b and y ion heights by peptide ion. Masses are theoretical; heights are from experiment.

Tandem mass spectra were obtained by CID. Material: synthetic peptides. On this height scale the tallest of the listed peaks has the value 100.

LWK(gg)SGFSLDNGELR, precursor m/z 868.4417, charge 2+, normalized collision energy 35
288.2030		9.0 = y2
300.1707		5.0 = b2
417.2456		3.0 = y3
474.2671		10.0 = y4
517.2769		1.0 = b8 2+
542.3085		63.0 = b3
574.7904		1.0 = b9 2+
588.3100		40.0 = y5
629.3406		18.0 = b4
686.3621		8.0 = b5
703.3369		35.0 = y6
718.8600		62.0 = y12 2+
724.8439		2.0 = b12 2+
781.3859		3.0 = b13 2+
811.8997		45.0 = y13 2+
816.4210		21.0 = y7
833.4304		27.0 = b6
903.4531		51.0 = y8
920.4625		8.0 = b7
1033.5465		17.0 = b8
1050.5215		17.0 = y9
1107.5430		48.0 = y10
1148.5735		16.0 = b9
1194.5750		100.0 = y11
1262.6165		5.0 = b10
1319.6378		2.0 = b11
1436.7129		13.0 = y12
1448.6804		6.0 = b12
1561.7645		6.0 = b13

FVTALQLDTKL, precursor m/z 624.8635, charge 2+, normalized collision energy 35
247.1441		10.0 = b2
260.1969		6.0 = y2
348.1918		6.0 = b3
361.2445		9.0 = y3
415.7527		1.0 = y7 2+
419.2289		5.0 = b4
476.2715		12.0 = y4
501.7951		5.0 = y9 2+
532.3130		34.0 = b5
559.3162		100.0 = b10 2+
589.3555		18.0 = y5
660.3715		31.0 = b6
717.4141		19.0 = y6
773.4556		23.0 = b7
830.4982		11.0 = y7
888.4825		14.0 = b8
901.5353		9.0 = y8
989.5302		30.0 = b9
1002.5830		45.0 = y9
1117.6252		18.0 = b10

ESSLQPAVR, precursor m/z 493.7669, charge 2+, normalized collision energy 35
175.1190		6.0 = y1
217.0819		1.0 = b2
274.1874		2.0 = y2
285.6715		2.0 = y5 2+
345.2245		1.0 = y3
385.7296		1.0 = y7 2+
417.1980		3.0 = b4
442.2773		100.0 = y4
545.2566		8.0 = b5
570.3358		19.0 = y5
683.4199		2.0 = y6
770.4519		4.0 = y7
812.4149		2.0 = b8

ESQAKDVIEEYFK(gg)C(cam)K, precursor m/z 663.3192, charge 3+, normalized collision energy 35
275.1443		1.0 = y3 2+
307.1435		22.0 = y2
345.1405		1.0 = b3
348.6785		12.0 = y4 2+
379.6876		1.0 = b7 2+
416.1776		3.0 = b4
430.2102		27.0 = y5 2+
436.2296		2.0 = b8 2+
494.7315		10.0 = y6 2+
500.7509		6.0 = b9 2+
544.2725		3.0 = b5
549.2814		70.0 = y3
559.2527		18.0 = y7 2+
565.2722		12.0 = b10 2+
615.7948		11.0 = y8 2+
646.8039		12.0 = b11 2+
696.3497		100.0 = y4
720.3381		5.0 = b12 2+
722.8425		6.0 = y10 2+
758.3679		18.0 = b7
786.8900		8.0 = y11 2+
822.4085		17.0 = y12 2+
841.4070		13.0 = b13 2+
859.4131		61.0 = y5
871.4520		22.0 = b8
886.4378		10.0 = y13 2+
921.4224		12.0 = b14 2+
929.9538		3.0 = y14 2+
988.4557		28.0 = y6
1000.4946		11.0 = b9
1117.4983		19.0 = y7
1129.5371		19.0 = b10
1292.6005		4.0 = b11

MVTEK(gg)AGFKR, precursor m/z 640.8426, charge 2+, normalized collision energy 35
231.1162		6.0 = b2
303.2139		5.0 = y2
332.1638		4.0 = b3
410.7430		10.0 = y6 2+
450.2823		6.0 = y3
461.2065		3.0 = b4
475.2643		5.0 = y7 2+
489.7393		1.0 = b8 2+
507.3038		28.0 = y4
525.7881		100.0 = y8 2+
575.3224		13.0 = y9 2+
578.3409		34.0 = y5
703.3444		6.0 = b5
774.3815		6.0 = b6
820.4788		22.0 = y6
831.4029		2.0 = b7
949.5214		11.0 = y7
978.4713		7.0 = b8
1050.5691		30.0 = y8
1106.5663		5.0 = b9
1149.6375		2.0 = y9

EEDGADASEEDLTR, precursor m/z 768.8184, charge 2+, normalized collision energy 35
259.0925		2.0 = b2
276.1666		8.0 = y2
374.1194		2.0 = b3
389.2507		9.0 = y3
502.1780		5.0 = b5
504.2776		20.0 = y4
582.2624		4.0 = y11 2+
617.2050		8.0 = b6
633.3203		25.0 = y5
639.7759		17.0 = y12 2+
688.2421		13.0 = b7
704.2971		2.0 = y13 2+
762.3629		21.0 = y6
849.3948		100.0 = y7
904.3167		5.0 = b9
920.4319		53.0 = y8
1033.3593		4.0 = b10
1035.4589		76.0 = y9
1106.4960		7.0 = y10
1148.3862		4.0 = b11
1163.5175		10.0 = y11
1261.4702		3.0 = b12
1278.5444		14.0 = y12
1362.5179		3.0 = b13

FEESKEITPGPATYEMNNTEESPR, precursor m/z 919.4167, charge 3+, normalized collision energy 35
272.1717		2.0 = y2
359.2037		5.0 = y3
406.1609		3.0 = b3
473.7149		2.0 = y8 2+
488.2463		4.0 = y4
493.1929		1.0 = b4
539.2351		1.0 = y9 2+
559.7719		2.0 = b10 2+
617.2889		4.0 = y5
621.2878		2.0 = b5
643.8168		3.0 = b12 2+
685.2881		4.0 = y11 2+
694.3406		4.0 = b13 2+
718.3366		6.0 = y6
735.8119		3.0 = y12 2+
750.3304		4.0 = b6
771.3304		2.0 = y13 2+
775.8723		4.0 = b14 2+
819.8569		6.0 = y14 2+
832.3795		7.0 = y7
840.3936		7.0 = b15 2+
848.3676		5.0 = y15 2+
863.4146		29.0 = b7
896.8940		100.0 = y16 2+
905.9138		5.0 = b16 2+
946.4225		17.0 = y8
947.4178		49.0 = y17 2+
962.9353		3.0 = b17 2+
964.4622		51.0 = b8
1019.9568		3.0 = b18 2+
1061.5150		4.0 = b9
1068.4811		2.0 = y19 2+
1070.4806		3.0 = b19 2+
1077.4629		9.0 = y9
1118.5364		3.0 = b10
1135.0020		6.0 = b20 2+
1176.0447		4.0 = y21 2+
1199.5232		11.0 = b21 2+
1206.5055		8.0 = y10
1240.5659		3.0 = y22 2+
1243.0392		3.0 = b22 2+
1286.6263		3.0 = b12
1369.5688		4.0 = y11
1387.6740		2.0 = b13
1470.6166		2.0 = y12
1550.7373		2.0 = b14

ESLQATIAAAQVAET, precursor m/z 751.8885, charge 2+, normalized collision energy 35
249.1081		12.1 = y2
320.1452		6.1 = y3
330.1660		6.1 = b3
419.2137		24.2 = y4
458.2245		12.1 = b4
529.2617		30.3 = b5
547.2722		60.6 = y5
618.3093		100.0 = y6
630.3093		33.3 = b6
689.3464		69.7 = y7
743.3934		100.0 = b7
760.3835		48.5 = y8
814.4305		45.4 = b8
873.4677		39.4 = y9
885.4677		78.8 = b9
956.5048		90.9 = b10
974.5153		27.3 = y10
1045.5524		15.1 = y11
1084.5634		45.4 = b11
1173.6110		6.1 = y12
1183.6317		27.3 = b12
1254.6688		30.3 = b13

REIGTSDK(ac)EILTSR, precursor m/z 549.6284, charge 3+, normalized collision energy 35
175.1190		3.0 = y1
238.6450		1.0 = y4 2+
262.1510		28.0 = y2
286.1510		6.0 = b2
295.1870		9.0 = y5 2+
359.7083		3.0 = y6 2+
363.1987		84.0 = y3
380.1852		2.0 = b7 2+
399.2350		4.0 = b3
444.7611		12.0 = y7 2+
456.2565		18.0 = b4
465.2380		30.0 = b8 2+
476.2827		95.0 = y4
502.2746		8.0 = y8 2+
529.7593		70.0 = b9 2+
557.3042		5.0 = b5
586.3013		89.0 = b10 2+
589.3668		43.0 = y5
624.8251		7.0 = y11 2+
642.8433		100.0 = b11 2+
644.3362		8.0 = b6
681.3672		1.0 = y12 2+
693.3672		50.0 = b12 2+
718.4094		32.0 = y6
736.8832		7.0 = b13 2+
759.3632		9.0 = b7
888.5149		2.0 = y7
929.4687		6.0 = b8
1058.5112		16.0 = b9
1171.5953		3.0 = b10

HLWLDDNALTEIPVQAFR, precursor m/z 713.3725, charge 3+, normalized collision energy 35
322.1874		18.2 = y2
359.2057		39.4 = y6 2+
393.2245		15.1 = y3
415.7478		15.1 = y7 2+
437.2296		6.1 = b3
480.2691		6.1 = y8 2+
483.2274		15.1 = b8 2+
521.2831		27.3 = y4
530.7929		12.1 = y9 2+
539.7695		33.3 = b9 2+
550.3137		6.1 = b4
587.3350		6.1 = y10 2+
590.2933		45.5 = b10 2+
620.3515		15.1 = y5
622.8535		3.0 = y11 2+
654.8146		100.0 = b11 2+
665.3406		12.1 = b5
679.8750		9.1 = y12 2+
717.4042		30.3 = y6
759.8830		6.1 = b13 2+
780.3675		6.1 = b6
794.9019		3.0 = y14 2+
809.4172		6.1 = b14 2+
830.4883		60.6 = y7
873.4465		9.1 = b15 2+
894.4105		9.1 = b7
908.9650		24.2 = b16 2+
959.5309		27.3 = y8
965.4476		42.4 = b8
982.4993		15.1 = b17 2+
1060.5786		33.3 = y9
1078.5316		30.3 = b9
1179.5793		9.1 = b10
1308.6219		48.5 = b11
1421.7059		18.2 = b12

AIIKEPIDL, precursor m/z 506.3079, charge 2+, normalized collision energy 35
185.1284		26.0 = b2
247.1288		52.0 = y2
298.2125		9.0 = b3
360.2129		2.0 = y3
383.2471		5.0 = b7 2+
414.2473		16.0 = y7 2+
426.3075		5.0 = b4
440.7606		25.0 = b8 2+
457.2657		11.0 = y4
470.7893		3.0 = y8 2+
555.3501		9.0 = b5
586.3083		11.0 = y5
652.4028		2.0 = b6
714.4033		25.0 = y6
765.4869		92.0 = b7
827.4873		100.0 = y7
880.5139		34.0 = b8

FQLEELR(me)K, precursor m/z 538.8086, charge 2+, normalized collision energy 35
276.1343		49.0 = b2
317.2296		4.0 = y2
389.2183		10.0 = b3
401.2451		13.0 = y6 2+
430.3136		12.0 = y3
465.2744		10.0 = y7 2+
465.7558		5.0 = b7 2+
518.2609		4.0 = b4
559.3562		17.0 = y4
647.3035		2.0 = b5
688.3988		41.0 = y5
801.4828		100.0 = y6
929.5414		1.0 = y7
930.5043		7.0 = b7

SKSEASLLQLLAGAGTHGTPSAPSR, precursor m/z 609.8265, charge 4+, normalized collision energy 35
216.1343		3.0 = b2
307.6665		42.0 = y6 2+
359.2037		8.0 = y3
408.7267		2.0 = b8 2+
430.2408		6.0 = y4
455.2305		4.0 = y9 2+
460.5724		2.0 = y15 3+
472.7560		5.0 = b9 2+
498.2671		2.0 = y16 3+
503.2460		4.0 = b5
505.7543		3.0 = y10 2+
517.2729		9.0 = y5
529.2980		18.0 = b10 2+
534.2651		11.0 = y11 2+
540.9532		5.0 = y17 3+
555.6370		6.0 = b17 3+
569.7836		12.0 = y12 2+
578.6479		3.0 = y18 3+
585.8401		39.0 = b11 2+
590.2780		7.0 = b6
598.2944		72.0 = y13 2+
614.3256		13.0 = y6
616.3427		5.0 = y19 3+
621.3586		27.0 = b12 2+
633.8129		31.0 = y14 2+
640.6777		2.0 = b20 3+
649.8694		7.0 = b13 2+
669.6884		2.0 = b21 3+
685.3879		24.0 = b14 2+
690.3549		20.0 = y15 2+
693.3674		3.0 = b22 3+
703.3621		4.0 = b7
713.8986		6.0 = b15 2+
715.3734		2.0 = y7
746.8970		9.0 = y16 2+
754.7290		1.0 = b24 3+
764.4225		5.0 = b16 2+
772.3948		1.0 = y8
783.7556		1.0 = y24 3+
810.9263		6.0 = y17 2+
816.4462		4.0 = b8
832.9520		7.0 = b17 2+
861.4626		9.0 = b18 2+
911.9865		100.0 = b19 2+
944.5048		3.0 = b9
1057.5887		3.0 = b10

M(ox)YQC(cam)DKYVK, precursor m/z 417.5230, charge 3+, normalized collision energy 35
147.1128		9.4 = y1
205.1259		1.9 = y3 2+
246.1812		9.4 = y2
269.1734		15.1 = y4 2+
311.1060		11.3 = b2
326.6869		5.7 = y5 2+
406.7022		35.8 = y6 2+
409.2445		18.9 = y3
439.1646		7.6 = b3
470.7315		62.3 = y7 2+
503.1939		5.7 = b7 2+
537.3395		3.8 = y4
552.2631		100.0 = y8 2+
714.2222		1.9 = b5
1005.3805		1.9 = b7